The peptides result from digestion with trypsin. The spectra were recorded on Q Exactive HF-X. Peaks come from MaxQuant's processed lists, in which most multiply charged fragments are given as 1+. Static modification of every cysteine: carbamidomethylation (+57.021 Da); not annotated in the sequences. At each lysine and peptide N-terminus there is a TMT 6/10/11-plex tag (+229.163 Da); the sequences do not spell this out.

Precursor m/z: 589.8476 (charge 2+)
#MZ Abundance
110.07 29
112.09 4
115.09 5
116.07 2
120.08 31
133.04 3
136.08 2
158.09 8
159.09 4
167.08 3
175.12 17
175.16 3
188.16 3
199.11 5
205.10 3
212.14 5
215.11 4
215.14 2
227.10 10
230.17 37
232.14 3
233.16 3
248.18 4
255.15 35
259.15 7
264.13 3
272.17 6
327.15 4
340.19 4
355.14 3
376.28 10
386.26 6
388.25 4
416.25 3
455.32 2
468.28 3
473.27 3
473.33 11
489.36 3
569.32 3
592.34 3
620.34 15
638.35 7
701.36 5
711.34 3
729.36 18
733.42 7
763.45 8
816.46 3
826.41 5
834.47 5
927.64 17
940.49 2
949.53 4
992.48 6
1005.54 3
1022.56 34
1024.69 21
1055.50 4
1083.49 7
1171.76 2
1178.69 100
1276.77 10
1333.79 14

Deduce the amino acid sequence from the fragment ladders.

The precursor is at m/z 589.8476, its charge is 2+, and its neutral mass is 1177.681 Da.

Reading the y ions from the C-terminus, with water plus a proton (19.018) as the start:
y1 175.12: +156.10 = R
y2 232.14: +57.02 = G
y? 763.45: +531.31 = residues not identified by this step
Last y ion to MH+: 415.24 = W with the terminal +229.16

In the b series, reading runs from the N-terminus and begins at a proton (1.007):
b1 416.25: +415.24 = W with the terminal +229.16
b2 473.27: +57.02 = G
b3 620.34: +147.07 = F
b4 733.42: +113.08 = L/I
b5 834.47: +101.05 = T
From the final b ion to the full peptide (MH+, water subtracted): 326.21 = residues not identified by this step

Joining the ladders at b 834.47 and y 232.14: 113.09 = L/I

This spectrum was matched to WGFITLGR, which has a computed mass of 1177.681 Da. The masses do not tell L from I, so that choice is not read from the ladders.

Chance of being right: 0.99
Peak labels: 112.09 imm. R-NH3 | 120.08 imm. F | 158.09 y_1-NH3 | 159.09 imm. W | 175.12 y_1 | 215.11 y_2-NH3 | 230.17 intact tag | 232.14 y_2 | 388.25 a_1 | 416.25 b_1 | 473.27 b_2 | 592.34 a_3 | 620.34 b_3 | 733.42 b_4 | 763.45 y_7 | 816.46 b_5-H2O | 834.47 b_5 | 1178.69 precursor